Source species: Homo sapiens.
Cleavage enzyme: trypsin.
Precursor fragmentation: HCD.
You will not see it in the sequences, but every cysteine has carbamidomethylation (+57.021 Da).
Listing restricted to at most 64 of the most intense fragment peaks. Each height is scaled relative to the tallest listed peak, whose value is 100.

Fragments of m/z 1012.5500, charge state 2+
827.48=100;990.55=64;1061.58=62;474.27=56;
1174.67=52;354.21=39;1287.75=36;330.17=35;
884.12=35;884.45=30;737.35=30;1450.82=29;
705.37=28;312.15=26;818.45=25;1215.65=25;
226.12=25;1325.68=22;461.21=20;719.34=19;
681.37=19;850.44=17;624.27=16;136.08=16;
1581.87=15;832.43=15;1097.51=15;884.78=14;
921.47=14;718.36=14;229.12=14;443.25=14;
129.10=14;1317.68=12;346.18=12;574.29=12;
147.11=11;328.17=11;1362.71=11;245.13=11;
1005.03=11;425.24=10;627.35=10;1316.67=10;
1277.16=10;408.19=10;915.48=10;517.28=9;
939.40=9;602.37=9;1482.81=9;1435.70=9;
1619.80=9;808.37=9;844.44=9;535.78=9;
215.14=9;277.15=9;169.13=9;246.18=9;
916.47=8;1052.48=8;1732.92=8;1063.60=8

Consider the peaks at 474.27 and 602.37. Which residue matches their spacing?
A residue mass of 128.09, that of lysine (K), matches the observed gap of 128.10.

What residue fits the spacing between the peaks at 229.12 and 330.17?
A difference of 101.05 is observed; it matches threonine (T), residue mass 101.05.

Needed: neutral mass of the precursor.
First m/z − 1.00728, then × 2: 2023.085 Da.

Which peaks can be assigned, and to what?
| m/z | ion |
|---|---|
| 147.11 | y1 |
| 246.18 | y2 |
| 474.27 | y4 |
| 602.37 | y5 |
| 827.48 | y7 |
| 990.55 | y8 |
| 1061.58 | y9 |
| 1174.67 | y10 |
| 1287.75 | y11 |
| 1450.82 | y12 |
| 1581.87 | y13 |
| 229.12 | b2 |
| 330.17 | b3 |
| 443.25 | b4 |
| 574.29 | b5 |
| 737.35 | b6 |
| 850.44 | b7 |
| 129.10 | y1-H2O |
| 312.15 | b3-H2O |
| 425.24 | b4-H2O |
| 719.34 | b6-H2O |
| 832.43 | b7-H2O |
| 215.14 | internal-TL |
| 226.12 | internal-PQ |
| 245.13 | internal-LM |
| 277.15 | internal-YL |
| 328.17 | internal-PMV |
| 346.18 | internal-TLM |
| 354.21 | internal-PQK |
| 408.19 | internal-LMY |
| 461.21 | internal-DTLM |
| 517.28 | internal-YPQK |
| 681.37 | internal-PQKPMV |
| 136.08 | imm. Y |

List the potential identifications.
IDTLMYLLAYPQKPMVK
Probability correct: 99%

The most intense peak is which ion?
The signal at m/z 827.48 corresponds to y7, namely the last 7 residues (PQKPMVK), charge 1+.